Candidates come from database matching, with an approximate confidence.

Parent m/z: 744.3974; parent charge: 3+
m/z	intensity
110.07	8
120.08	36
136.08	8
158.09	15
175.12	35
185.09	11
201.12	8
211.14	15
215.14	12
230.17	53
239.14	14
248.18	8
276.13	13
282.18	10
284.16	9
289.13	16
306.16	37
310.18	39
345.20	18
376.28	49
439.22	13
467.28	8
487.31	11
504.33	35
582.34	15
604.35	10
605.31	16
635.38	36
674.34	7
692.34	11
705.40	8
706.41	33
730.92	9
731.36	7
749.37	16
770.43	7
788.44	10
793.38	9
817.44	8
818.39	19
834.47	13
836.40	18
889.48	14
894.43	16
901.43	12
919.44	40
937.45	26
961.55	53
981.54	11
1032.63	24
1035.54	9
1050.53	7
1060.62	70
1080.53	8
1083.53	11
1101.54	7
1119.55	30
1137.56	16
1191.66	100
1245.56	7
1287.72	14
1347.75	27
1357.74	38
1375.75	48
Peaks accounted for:
  120.08 Imm-F
  136.08 Imm-Y
  230.17 cleaved tag
  345.20 b1
  376.28 y1
  487.31 y2-17
  504.33 y2
  605.31 b3
  635.38 y3
  674.34 b4-18
  692.34 b4
  706.41 y4
  731.36 b5-18
  749.37 b5
  770.43 y12^2
  817.44 y5-17
  818.39 b6-18
  834.47 y5
  836.40 b6
  919.44 b7-18
  937.45 b7
  981.54 y6
  1050.53 b8
  1119.55 b9-18
  1137.56 b9
Proposed peptide: [TMT6plex]-DPYSGSTISLFQAMQK[TMT6plex] (near certain)
PTMs: a TMT 6/10/11-plex tag on the N-terminus and a TMT 6/10/11-plex tag on K16
Monoisotopic mass: 2230.1710 Da
Error: -0.3 ppm
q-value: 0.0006
Source protein: Plectin (PLEC, Q15149)
Location: 3575-3590
Residues the ladder does not order: P2-Y3

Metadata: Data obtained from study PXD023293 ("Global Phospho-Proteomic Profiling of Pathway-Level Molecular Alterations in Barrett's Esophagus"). The analysed material came from Homo sapiens. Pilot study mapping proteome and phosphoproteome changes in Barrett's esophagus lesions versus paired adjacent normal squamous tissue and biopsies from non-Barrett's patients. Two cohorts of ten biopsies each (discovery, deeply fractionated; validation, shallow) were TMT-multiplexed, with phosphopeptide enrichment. Recorded for this sample: material: esophageal biopsy; multiplexed: Barrett's esophagus, paired adjacent normal and non-Barrett's control biopsies. The peptides come from proteins digested with trypsin. Measurements were performed with Q Exactive HF-X as the instrument. Charge deconvolution was applied to those fragments whose charge was readable.